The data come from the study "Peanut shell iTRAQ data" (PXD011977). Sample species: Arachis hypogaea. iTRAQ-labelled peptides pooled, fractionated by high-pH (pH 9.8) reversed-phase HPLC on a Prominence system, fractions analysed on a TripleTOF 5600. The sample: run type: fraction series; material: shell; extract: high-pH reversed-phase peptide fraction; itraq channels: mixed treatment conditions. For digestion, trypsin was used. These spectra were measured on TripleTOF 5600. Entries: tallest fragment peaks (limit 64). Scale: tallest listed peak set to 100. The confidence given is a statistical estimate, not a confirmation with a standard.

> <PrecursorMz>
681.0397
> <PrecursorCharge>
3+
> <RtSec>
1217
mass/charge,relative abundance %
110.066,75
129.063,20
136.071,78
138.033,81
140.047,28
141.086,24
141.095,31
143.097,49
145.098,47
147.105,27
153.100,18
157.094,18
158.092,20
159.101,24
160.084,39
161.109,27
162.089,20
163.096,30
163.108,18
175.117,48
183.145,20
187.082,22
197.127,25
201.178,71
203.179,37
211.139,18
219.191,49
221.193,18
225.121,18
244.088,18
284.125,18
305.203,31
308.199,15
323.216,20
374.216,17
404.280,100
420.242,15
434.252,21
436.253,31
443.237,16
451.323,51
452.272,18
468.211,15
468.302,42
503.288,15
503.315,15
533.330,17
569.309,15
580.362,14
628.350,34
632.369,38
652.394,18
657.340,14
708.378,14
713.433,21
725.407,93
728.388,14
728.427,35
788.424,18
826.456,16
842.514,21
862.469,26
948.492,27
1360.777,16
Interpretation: (+304.21)-VPMPLYSSHPPLNER (prob. 0.99)
PTMs: an iTRAQ 8-plex tag on the N-terminus; Precursor error: +10.0 ppm; Backbone bonds with an ion: 7 of 14; Precursor neutral mass: 2040.097 Da
Assigned peaks: 404.28 is b1; 725.41 is y6; 175.12 is y1; 632.37 is b3; 628.35 is y5; 862.47 is y7; 842.51 is b5; 158.09 is y1-NH3; 308.20 is int(PPL); 708.38 is y6-NH3